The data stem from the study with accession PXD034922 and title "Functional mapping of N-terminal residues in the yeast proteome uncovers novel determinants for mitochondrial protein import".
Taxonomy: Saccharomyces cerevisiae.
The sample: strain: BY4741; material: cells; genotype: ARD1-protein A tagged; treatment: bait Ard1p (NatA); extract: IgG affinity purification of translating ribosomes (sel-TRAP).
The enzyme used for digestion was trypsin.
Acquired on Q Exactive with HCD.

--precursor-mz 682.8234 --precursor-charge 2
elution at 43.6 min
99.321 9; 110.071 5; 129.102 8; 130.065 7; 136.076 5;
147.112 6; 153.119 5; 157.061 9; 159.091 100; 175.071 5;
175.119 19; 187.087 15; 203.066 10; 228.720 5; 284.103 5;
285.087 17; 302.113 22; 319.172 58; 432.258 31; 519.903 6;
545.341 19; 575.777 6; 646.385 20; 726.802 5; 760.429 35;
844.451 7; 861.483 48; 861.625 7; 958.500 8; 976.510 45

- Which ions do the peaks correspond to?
  175.119 (y1) | 319.172 (y3) | 432.258 (y4) | 545.341 (y5) | 646.385 (y6) | 760.429 (y7) | 861.483 (y8) | 976.510 (y9) | 203.066 (b2) | 844.451 (y8-17) | 958.500 (y9-18) | 175.071 (a2) | 302.113 (internal DW) | 159.091 (imm W)

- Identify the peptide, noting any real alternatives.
  1. SDWDTNTIIGSR	99%

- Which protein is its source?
  Multiprotein-bridging factor 1 (MBF1, O14467), residues 2 to 13.

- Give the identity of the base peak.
  Assignment for m/z 159.091: imm W, i.e. the immonium ion of tryptophan.

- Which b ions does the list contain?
  b2.

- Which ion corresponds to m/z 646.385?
  mz=646.385; ion=y6; description=the last 6 residues (TIIGSR), charge 1+